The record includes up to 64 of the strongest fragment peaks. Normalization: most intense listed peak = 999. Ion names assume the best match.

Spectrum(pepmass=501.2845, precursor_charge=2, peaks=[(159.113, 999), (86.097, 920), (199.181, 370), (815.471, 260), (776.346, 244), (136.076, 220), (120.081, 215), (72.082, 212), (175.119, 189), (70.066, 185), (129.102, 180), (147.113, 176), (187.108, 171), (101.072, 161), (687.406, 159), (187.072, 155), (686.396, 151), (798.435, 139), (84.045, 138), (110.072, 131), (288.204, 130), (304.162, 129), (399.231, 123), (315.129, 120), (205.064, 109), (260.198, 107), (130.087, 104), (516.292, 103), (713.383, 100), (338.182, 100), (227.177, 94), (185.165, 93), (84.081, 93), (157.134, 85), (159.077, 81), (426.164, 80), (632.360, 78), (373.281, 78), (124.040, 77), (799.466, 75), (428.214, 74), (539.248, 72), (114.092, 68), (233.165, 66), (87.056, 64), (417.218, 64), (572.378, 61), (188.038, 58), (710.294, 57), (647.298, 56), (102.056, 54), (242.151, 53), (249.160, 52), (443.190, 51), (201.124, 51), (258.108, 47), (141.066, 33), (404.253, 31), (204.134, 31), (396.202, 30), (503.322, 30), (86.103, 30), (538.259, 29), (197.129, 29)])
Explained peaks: 147.113 y1 | 260.198 y2 | 373.281 y3 | 572.378 y5 | 687.406 y6 | 815.471 y7 | 187.108 b2 | 129.102 y1-H2O | 130.087 y1-NH3 | 798.435 y7-NH3 | 399.231 y7-H2O^2 | 159.113 a2 | 159.077 int. DA-CO | 187.072 int. DA | 199.181 int. LI-CO | 227.177 int. LI | 242.151 int. QL | 315.129 int. QDA | 428.214 int. DAQL | 443.190 int. QDAQ | 72.082 immonium V | 84.045 immonium Q-NH3 | 84.081 immonium K-NH3 | 86.097 immonium L/I | 101.072 immonium Q
Suggested sequence: SVQDAQLIK (confidence 99%)
Mods: none
Chemical formula: C43H76N12O15
Mass error: -0.9 ppm
Source protein: Uncharacterized protein (SMACR_08401, A0A8S8ZA57)
Species: Sordaria macrospora
Precursor neutral mass: 1000.554 Da
Order not shown by the fragments: S1-V2, A5-Q6

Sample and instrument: The sample originates from Sordaria macrospora. Experimental condition: material: mycelium; medium: biomalt maize medium (BMM), liquid; time: 3 days growth; extract: anti-TagRFP-T pulldown, in-gel tryptic digest. Proteolysis was carried out with trypsin. Acquired on Q Exactive HF. Peaks come from MaxQuant's processed lists, in which most multiply charged fragments are given as 1+.